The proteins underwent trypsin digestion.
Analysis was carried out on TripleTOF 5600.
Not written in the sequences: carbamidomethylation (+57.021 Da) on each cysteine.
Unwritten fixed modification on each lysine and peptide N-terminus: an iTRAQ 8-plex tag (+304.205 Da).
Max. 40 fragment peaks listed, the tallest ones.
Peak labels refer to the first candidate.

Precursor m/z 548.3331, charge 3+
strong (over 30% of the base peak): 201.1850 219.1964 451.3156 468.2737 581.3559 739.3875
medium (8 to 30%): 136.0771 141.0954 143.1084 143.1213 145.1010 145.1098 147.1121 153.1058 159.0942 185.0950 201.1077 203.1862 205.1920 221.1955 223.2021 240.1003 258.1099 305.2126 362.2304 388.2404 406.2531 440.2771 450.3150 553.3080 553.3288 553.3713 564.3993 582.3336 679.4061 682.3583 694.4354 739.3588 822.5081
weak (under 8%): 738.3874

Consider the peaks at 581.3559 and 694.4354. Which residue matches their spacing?
The distance between the peaks is 113.0795, which fits the residue mass of leucine or isoleucine (L/I), 113.0841.

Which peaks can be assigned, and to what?
136.0771 is imm(Y), 305.2126 is cleaved tag, 440.2771 is a1, 451.3156 is y1, 468.2737 is b1, 564.3993 is y2, 581.3559 is b2, 694.4354 is b3

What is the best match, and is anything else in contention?
* YLLQEQLK	almost certain

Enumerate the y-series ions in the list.
y1 and y2.

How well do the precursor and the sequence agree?
Theoretical m/z = 548.3378, thus error = -8.5 ppm.

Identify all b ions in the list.
b1, b2 and b3.